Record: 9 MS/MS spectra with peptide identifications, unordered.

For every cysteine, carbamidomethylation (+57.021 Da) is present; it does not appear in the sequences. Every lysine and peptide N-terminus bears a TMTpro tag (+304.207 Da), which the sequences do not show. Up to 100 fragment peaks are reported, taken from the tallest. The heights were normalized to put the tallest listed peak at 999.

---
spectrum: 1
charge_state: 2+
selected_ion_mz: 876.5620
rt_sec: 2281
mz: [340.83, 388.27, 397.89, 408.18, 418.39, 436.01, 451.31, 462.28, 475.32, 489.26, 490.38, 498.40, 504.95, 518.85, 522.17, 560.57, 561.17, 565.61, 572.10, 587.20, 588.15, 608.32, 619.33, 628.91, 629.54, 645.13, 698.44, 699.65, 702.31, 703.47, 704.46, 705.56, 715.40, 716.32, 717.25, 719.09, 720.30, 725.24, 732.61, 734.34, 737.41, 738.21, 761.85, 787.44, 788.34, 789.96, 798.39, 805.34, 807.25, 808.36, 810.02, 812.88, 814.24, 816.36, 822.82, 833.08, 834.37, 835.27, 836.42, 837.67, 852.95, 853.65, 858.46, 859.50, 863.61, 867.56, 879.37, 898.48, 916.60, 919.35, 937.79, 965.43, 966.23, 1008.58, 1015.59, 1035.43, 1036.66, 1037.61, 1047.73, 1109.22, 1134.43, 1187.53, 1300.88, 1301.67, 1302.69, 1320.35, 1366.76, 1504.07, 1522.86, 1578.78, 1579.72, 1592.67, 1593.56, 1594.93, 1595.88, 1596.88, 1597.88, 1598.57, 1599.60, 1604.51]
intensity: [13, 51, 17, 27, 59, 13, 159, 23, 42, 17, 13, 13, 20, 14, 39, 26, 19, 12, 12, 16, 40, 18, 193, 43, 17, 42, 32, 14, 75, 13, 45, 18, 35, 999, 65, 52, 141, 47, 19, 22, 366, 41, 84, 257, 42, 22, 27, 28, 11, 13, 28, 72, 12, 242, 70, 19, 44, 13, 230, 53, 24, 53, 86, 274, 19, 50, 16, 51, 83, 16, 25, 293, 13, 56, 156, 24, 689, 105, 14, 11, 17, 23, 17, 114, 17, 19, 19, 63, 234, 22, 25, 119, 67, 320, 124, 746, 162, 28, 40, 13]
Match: KVEAPPAK (secure)
Modifications: only the fixed ones
Chemical formula: C62[13C]21H141N13[15N]6O20
Explained intensity: 48%
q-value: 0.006
Taxon: Homo sapiens
Order not fixed by the main ion series: none
Ion assignments:
451.31	y1
522.17	y2
619.33	y3
698.44	y4-H2O
716.32	y4
717.25	y4 isotope
737.41	b1
738.21	b1 isotope
787.44	y5
788.34	y5 isotope
836.42	b2
867.56	p-H2O++
898.48	y6-H2O
916.60	y6
965.43	b3
1008.58	a4
1015.59	y7
1036.66	b4
1037.61	b4 isotope
1301.67	b7
1302.69	b7 isotope

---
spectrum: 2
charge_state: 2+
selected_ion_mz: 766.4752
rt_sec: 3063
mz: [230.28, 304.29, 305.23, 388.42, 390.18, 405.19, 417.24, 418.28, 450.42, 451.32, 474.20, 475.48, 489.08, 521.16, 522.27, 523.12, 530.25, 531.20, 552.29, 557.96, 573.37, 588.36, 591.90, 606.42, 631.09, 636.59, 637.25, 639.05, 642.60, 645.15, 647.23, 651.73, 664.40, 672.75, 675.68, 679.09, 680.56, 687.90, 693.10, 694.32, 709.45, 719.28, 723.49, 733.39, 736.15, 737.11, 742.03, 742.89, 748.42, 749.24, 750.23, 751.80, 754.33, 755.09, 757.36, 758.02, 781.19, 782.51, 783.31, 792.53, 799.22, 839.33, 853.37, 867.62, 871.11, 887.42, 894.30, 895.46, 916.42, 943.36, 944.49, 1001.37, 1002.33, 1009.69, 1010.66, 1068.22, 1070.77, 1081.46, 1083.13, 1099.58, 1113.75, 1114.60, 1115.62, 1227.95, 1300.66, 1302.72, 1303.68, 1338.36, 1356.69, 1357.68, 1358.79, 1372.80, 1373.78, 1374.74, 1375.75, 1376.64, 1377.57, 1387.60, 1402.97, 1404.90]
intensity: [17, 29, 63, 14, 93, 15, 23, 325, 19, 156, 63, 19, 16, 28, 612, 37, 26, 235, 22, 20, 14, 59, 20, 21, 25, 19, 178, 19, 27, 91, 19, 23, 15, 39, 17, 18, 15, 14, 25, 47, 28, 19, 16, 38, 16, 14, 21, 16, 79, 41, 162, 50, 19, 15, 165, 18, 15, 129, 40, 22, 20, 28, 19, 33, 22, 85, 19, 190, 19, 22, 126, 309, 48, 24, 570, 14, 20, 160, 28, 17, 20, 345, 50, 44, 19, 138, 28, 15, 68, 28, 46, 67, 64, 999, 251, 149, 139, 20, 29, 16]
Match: ILGGHLDAK (secure)
Modifications: only the fixed ones
Chemical formula: C57[13C]14H120N14[15N]4O18
Explained intensity: 54%
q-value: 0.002
Order not fixed by the main ion series: none
Ion assignments:
390.18	a1
418.28	b1
451.32	y1
522.27	y2
523.12	y2 isotope
531.20	b2
588.36	b3
637.25	y3
645.15	b4
733.39	y4-NH3
750.23	y4
757.36	p-H2O++
782.51	b5
887.42	y5
895.46	b6
944.49	y6
1001.37	y7
1002.33	y7 isotope
1010.66	b7
1081.46	b8
1114.60	y8
1115.62	y8 isotope

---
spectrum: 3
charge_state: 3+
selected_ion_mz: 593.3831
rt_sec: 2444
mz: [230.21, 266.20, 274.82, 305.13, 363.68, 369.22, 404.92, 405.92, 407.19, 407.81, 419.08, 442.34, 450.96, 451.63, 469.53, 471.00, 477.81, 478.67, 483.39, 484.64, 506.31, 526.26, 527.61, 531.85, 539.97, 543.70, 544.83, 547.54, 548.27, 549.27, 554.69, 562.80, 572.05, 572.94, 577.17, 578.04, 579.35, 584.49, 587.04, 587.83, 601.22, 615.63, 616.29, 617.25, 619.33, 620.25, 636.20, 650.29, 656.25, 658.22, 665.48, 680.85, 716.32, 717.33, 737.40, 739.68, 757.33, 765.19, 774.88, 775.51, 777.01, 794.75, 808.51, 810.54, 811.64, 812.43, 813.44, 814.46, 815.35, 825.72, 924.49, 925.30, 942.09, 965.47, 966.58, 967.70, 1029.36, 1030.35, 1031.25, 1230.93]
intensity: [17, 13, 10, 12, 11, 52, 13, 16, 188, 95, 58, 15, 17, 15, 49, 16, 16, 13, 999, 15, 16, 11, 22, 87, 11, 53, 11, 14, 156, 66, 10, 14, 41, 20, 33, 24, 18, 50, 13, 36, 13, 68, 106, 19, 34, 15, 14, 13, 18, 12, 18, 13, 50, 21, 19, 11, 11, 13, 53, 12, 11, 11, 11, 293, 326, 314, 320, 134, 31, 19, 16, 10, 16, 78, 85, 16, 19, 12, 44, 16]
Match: KVEPPAPK (secure)
Modifications: only the fixed ones
Chemical formula: C64[13C]21H143N13[15N]6O20
Explained intensity: 49%
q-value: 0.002
Taxon: Homo sapiens
Order not fixed by the main ion series: V2-E3, P7-K8
Ion assignments:
369.22	b1++
407.19	y5++
483.39	b3++
531.85	b4++
548.27	y2
549.27	y2 isotope
616.29	b6++
619.33	y3
620.25	y3 isotope
716.32	y4
717.33	y4 isotope
813.44	y5
814.46	y5 isotope
965.47	b3

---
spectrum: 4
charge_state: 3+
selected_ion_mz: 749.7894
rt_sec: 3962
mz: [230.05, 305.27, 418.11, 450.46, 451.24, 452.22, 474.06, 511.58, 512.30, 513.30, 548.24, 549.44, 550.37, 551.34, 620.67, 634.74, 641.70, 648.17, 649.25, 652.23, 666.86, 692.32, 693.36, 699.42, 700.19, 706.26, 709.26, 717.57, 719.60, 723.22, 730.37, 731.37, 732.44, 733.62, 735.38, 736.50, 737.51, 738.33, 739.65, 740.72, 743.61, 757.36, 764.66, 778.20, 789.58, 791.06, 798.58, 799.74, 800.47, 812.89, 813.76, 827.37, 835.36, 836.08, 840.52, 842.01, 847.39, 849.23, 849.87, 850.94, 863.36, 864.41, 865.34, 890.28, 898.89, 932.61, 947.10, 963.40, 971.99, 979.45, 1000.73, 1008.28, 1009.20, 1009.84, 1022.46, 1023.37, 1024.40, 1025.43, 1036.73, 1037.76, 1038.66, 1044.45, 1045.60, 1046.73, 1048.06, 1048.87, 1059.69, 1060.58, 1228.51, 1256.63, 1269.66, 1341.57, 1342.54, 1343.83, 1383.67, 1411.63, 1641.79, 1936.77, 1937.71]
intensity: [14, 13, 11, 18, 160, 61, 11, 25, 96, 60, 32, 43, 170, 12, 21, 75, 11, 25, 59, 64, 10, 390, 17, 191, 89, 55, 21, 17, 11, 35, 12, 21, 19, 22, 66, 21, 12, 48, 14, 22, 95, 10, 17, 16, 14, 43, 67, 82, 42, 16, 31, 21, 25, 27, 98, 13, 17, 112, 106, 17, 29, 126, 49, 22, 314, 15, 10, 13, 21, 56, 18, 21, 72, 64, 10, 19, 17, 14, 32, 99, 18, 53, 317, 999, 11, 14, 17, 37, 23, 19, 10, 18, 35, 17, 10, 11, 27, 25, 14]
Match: FAEALKDNTVVK (secure)
Modifications: only the fixed ones
Chemical formula: C84[13C]21H174N18[15N]6O28
Explained intensity: 37%
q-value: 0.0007
Taxon: Homo sapiens
Order not fixed by the main ion series: A2-E3, L5-K6, N8-T9
Ion assignments:
451.24	y1
452.22	b1
550.37	y2
551.34	y2 isotope
634.74	b6++
649.25	y3
652.23	b3
692.32	b7++
723.22	b4
743.61	p-H2O+++
791.06	b9-H2O++
798.58	y9++
799.74	b9++
840.52	b10-H2O++
849.23	b10++
864.41	y5
865.34	y5 isotope
898.89	b11++ or y11++
979.45	y6
1383.67	b7

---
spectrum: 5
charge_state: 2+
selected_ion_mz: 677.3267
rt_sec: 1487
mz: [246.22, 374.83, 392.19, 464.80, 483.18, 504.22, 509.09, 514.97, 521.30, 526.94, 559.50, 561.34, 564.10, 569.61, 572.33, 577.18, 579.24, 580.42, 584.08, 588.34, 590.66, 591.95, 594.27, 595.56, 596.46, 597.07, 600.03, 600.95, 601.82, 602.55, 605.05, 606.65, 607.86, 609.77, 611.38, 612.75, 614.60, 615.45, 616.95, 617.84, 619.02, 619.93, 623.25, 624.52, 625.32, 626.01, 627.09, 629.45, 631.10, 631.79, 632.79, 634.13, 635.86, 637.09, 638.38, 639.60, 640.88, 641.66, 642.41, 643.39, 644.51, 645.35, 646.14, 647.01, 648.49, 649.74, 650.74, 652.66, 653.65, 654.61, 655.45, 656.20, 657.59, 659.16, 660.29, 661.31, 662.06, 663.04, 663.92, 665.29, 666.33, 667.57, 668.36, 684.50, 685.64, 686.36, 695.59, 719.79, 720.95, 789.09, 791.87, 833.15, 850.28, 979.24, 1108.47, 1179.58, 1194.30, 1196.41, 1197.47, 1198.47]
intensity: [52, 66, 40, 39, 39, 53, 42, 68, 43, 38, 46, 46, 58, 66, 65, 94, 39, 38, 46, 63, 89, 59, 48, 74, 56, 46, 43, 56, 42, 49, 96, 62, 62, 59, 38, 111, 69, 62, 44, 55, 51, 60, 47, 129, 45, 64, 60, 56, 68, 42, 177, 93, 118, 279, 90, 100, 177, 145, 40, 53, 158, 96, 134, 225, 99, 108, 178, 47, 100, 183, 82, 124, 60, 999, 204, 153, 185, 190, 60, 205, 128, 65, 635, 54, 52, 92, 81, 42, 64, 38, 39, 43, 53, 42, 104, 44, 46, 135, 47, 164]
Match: SEAEEEEAR (probable)
Modifications: only the fixed ones
Chemical formula: C48[13C]7H89N13[15N]2O24
Explained intensity: 10%
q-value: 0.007
Taxon: Homo sapiens
Order not fixed by the main ion series: A3-E5
Ion assignments:
246.22	y2
392.19	b1
521.30	b2
668.36	p-H2O++
850.28	b5
1108.47	b7
1179.58	b8

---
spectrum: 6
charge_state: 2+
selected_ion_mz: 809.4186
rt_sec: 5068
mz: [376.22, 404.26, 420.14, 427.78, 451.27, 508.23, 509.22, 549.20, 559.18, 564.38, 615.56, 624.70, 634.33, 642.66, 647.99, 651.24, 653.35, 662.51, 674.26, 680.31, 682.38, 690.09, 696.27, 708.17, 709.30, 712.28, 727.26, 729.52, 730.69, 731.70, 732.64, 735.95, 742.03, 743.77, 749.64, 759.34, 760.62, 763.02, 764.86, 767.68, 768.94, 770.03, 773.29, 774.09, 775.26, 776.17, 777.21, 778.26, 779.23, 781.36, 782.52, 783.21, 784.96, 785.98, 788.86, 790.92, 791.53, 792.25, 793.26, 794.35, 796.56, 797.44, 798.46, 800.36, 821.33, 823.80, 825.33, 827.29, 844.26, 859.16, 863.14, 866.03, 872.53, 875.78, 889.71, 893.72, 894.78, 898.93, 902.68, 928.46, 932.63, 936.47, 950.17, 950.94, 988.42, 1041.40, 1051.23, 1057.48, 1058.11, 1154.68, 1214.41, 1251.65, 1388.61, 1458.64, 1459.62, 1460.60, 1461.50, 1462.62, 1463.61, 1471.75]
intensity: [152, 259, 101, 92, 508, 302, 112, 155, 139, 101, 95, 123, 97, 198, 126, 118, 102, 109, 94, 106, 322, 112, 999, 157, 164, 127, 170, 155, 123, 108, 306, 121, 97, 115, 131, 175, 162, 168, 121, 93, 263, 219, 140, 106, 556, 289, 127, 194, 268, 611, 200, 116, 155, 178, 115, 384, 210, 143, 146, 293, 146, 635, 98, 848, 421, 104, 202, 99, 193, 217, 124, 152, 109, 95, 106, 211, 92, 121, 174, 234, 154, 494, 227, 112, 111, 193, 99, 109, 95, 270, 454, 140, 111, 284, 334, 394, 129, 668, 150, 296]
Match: VYDDMILAMSR (secure)
Modifications: only the fixed ones
Chemical formula: C64[13C]7H117N15[15N]2O21S2
Explained intensity: 20%
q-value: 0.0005
Taxon: Homo sapiens
Order not fixed by the main ion series: Y2-D3, A8-R11
Ion assignments:
376.22	y3-NH3 or a1
404.26	b1
682.38	b3
797.44	b4
798.46	b4 isotope
800.36	p-H2O++
821.33	y7
928.46	b5
936.47	y8
1154.68	b7
1214.41	y10

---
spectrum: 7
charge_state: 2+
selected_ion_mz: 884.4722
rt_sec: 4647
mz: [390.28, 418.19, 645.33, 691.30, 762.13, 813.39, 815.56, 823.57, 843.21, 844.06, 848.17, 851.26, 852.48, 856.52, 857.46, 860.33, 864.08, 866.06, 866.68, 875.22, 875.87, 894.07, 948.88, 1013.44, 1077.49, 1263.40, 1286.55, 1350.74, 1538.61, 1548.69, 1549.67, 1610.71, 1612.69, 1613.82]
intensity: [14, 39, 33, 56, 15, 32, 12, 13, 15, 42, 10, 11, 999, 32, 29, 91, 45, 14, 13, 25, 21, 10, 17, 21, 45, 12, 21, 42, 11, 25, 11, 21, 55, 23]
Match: ISADAMM[+15.9949]QALLGAR (probable) or ISADAM[+15.9949]MQALLGAR (outside chance)
Modifications: oxidation on M7
Chemical formula: C68[13C]7H131N19[15N]2O23S2
Explained intensity: 10%
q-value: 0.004
Taxon: Homo sapiens
Order not fixed by the main ion series: S2-D4, A5-R14
Ion assignments (first sequence):
390.28	a1
418.19	b1
691.30	b4
1077.49	y10
1350.74	y13

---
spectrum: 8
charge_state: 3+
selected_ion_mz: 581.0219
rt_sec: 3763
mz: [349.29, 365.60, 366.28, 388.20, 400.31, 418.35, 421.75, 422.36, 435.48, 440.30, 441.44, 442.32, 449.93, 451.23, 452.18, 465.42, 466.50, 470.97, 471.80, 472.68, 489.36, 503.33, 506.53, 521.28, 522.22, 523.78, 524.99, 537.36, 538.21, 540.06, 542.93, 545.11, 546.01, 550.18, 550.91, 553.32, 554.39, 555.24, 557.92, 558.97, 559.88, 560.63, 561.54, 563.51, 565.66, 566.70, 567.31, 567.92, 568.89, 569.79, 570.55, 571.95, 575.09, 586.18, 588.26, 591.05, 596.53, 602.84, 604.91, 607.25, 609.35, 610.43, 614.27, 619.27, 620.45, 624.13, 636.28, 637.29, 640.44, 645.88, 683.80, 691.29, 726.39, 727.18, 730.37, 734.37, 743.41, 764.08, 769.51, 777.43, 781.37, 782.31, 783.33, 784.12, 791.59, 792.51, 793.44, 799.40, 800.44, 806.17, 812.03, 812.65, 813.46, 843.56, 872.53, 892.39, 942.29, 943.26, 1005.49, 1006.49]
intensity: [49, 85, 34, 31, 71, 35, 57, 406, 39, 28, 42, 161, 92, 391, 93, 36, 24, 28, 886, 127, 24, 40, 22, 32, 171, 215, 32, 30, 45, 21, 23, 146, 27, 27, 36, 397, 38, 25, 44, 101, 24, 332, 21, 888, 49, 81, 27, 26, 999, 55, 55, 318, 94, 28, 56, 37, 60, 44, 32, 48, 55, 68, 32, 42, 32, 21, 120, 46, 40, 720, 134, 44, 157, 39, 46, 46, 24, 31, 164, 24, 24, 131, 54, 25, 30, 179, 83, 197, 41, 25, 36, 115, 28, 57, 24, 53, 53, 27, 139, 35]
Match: SPQLLVYNAK (probable)
Modifications: only the fixed ones
Chemical formula: C68[13C]14H135N15[15N]4O21
Explained intensity: 37%
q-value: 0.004
Order not fixed by the main ion series: S1-P2, Q3-L4
Ion assignments:
422.36	b5++
449.93	y5++
451.23	y1
452.18	y1 isotope
471.80	b6++
489.36	b2
522.22	y2
553.32	b7++
575.09	p-H2O+++
636.28	y3
637.29	y3 isotope
645.88	b9++
730.37	b4
782.31	y4-NH3
783.33	y4-NH3 isotope
799.40	y4
800.44	y4 isotope
843.56	b5

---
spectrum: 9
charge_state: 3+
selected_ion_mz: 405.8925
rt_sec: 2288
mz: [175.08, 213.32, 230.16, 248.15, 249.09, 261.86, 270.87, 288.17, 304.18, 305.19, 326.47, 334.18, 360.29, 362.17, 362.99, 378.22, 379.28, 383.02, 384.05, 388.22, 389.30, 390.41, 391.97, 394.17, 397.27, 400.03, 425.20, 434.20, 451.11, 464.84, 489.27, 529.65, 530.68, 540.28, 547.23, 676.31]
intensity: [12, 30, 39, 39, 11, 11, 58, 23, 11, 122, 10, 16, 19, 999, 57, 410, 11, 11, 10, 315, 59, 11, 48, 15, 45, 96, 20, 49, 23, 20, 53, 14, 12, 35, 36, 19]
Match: ELEDHIR (probable)
Modifications: only the fixed ones
Chemical formula: C46[13C]7H87N13[15N]2O17
Explained intensity: 12%
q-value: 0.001
Taxon: Homo sapiens
Order not fixed by the main ion series: I6-R7
Ion assignments:
213.32	y3++
270.87	y4++
288.17	y2
400.03	p-H2O+++
434.20	b1
540.28	y4
547.23	b2

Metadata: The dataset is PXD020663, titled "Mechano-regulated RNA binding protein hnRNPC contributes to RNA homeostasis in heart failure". Organism: Homo sapiens. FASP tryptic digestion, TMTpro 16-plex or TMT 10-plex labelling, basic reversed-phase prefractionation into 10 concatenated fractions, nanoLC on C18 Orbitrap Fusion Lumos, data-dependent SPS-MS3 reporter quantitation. The enzyme used for digestion was trypsin. The fragmentation method was CID, and the measurements were made on Orbitrap Fusion Lumos. MS2 resolution: low (0.5 m/z tolerance).